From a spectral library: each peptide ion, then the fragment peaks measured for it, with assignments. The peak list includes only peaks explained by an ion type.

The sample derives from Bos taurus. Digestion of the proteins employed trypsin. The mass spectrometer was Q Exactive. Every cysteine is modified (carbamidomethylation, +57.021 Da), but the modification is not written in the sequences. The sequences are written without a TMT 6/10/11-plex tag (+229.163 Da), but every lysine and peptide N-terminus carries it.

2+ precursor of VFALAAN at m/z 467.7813
-----
115.087=600 "int AA-CO"
116.034=496 "y1-NH3+"
120.081=651 "immonium F"
133.061=10000 "y1+"
143.081=414 "int AA"
157.134=117 "int AL-CO"
185.128=166 "int AL"
186.088=109 "y2-H2O+"
187.071=2363 "y2-NH3+"
204.098=1694 "y2+"
219.113=106 "int FA"
230.170=2913 "tag ion"
301.243=1584 "a1+"
329.238=2983 "b1+"
448.313=415 "a2+"
476.307=3745 "b2+"
519.349=1081 "a3+"
547.344=9038 "b3+"
632.433=938 "a4+"
660.428=6831 "b4+"
703.472=311 "a5+"
731.464=3416 "b5+"
802.496=375 "b6+"
-----
Posterior probability: 0.99

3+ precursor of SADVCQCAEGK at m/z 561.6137
-----
101.071=1940 "immonium Q"
102.055=918 "immonium E"
133.043=4718 "immonium C(cam)"
230.170=10000 "tag ion"
376.276=2841 "y1+"
433.300=3551 "y2+"
503.266=5971 "b3+"
602.335=3291 "b4+"
633.378=2054 "y4+"
762.361=1384 "b5+"
793.404=767 "y5+"
890.413=730 "b6+"
-----
Posterior probability: 0.99

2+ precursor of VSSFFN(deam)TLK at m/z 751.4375
-----
120.081=3207 "immonium F"
230.171=10000 "tag ion"
301.245=1344 "a1+"
329.239=1662 "b1+"
376.276=3030 "y1+"
416.272=756 "b2+"
489.361=700 "y2+"
503.305=762 "b3+"
590.409=2962 "y3+"
650.373=1000 "b4+"
687.425=1225 "y4-H2O+"
705.435=855 "y4+"
912.467=1807 "b6+"
-----
Posterior probability: 0.99